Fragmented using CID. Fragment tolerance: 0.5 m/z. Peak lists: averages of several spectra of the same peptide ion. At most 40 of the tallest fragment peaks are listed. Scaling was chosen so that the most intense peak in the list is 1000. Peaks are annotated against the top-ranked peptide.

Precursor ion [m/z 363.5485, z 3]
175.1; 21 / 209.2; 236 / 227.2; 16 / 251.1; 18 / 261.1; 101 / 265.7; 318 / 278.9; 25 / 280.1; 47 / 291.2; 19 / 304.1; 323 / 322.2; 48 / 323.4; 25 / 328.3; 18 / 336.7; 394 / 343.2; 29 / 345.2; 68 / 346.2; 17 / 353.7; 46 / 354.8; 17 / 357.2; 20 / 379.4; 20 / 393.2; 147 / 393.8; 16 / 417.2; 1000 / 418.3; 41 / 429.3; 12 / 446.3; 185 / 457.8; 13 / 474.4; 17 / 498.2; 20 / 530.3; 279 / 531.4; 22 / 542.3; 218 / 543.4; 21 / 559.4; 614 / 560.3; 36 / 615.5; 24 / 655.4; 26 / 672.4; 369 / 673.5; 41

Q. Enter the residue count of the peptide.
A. Residues: 10.

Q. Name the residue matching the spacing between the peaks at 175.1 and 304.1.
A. The match is glutamate (E): gap 129.0, residue mass 129.0.

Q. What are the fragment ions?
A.
  175.1 y1
  209.2 y3^2
  265.7 y4^2
  280.1 b6^2
  304.1 y2
  336.7 b7^2
  393.2 b8^2
  417.2 y3
  418.3 y3 M+1
  530.3 y4
  531.4 y4 M+1
  559.4 b6
  560.3 b6 M+1
  672.4 b7
  673.5 b7 M+1

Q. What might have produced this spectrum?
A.
1. TSGLVTLLER (confidence 95%)

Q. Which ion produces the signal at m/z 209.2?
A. Ion y3^2 is the peak at m/z 209.2: the last 3 residues (LER), charge 2+.